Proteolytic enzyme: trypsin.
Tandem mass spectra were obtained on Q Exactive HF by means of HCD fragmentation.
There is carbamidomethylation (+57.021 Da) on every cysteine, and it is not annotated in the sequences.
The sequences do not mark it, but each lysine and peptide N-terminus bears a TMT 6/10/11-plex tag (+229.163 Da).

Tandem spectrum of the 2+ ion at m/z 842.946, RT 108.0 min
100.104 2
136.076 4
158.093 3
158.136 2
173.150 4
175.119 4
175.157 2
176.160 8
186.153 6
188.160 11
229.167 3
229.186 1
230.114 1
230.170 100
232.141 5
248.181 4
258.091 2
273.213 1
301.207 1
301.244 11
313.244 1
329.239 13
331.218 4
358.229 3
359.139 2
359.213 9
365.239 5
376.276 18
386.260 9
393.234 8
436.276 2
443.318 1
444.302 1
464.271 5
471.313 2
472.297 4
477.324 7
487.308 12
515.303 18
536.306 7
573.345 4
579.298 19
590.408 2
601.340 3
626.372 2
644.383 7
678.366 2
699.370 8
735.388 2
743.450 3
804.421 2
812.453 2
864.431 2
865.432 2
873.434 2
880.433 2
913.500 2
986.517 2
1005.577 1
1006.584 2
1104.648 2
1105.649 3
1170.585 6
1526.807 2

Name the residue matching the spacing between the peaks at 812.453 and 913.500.
Gap: 101.047 | Match: threonine (T) | Residue mass: 101.048

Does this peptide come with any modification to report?
None.

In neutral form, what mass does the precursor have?
A neutral mass of 1683.877 Da follows from (m/z − 1.00728) × 2.

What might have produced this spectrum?
VGEPCTLYCK
Assignment confidence: 99%

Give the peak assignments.
136.076: immonium Y, 230.170: whole tag, 301.244: a1, 329.239: b1, 359.139: internal PCT, 376.276: y1, 386.260: b2, 487.308: a3, 515.303: b3, 536.306: y2, 699.370: y3, 812.453: y4, 873.434: b6, 913.500: y5, 986.517: b7, 1170.585: y7
Likely also present: YADVGETQLTK (2+, m/z 841.97): 464.271: b2, 477.324: y2, 579.298: b3, 590.408: y3, 678.366: b4, 735.388: b5, 864.431: b6, 1005.577: y7, 1104.648: y8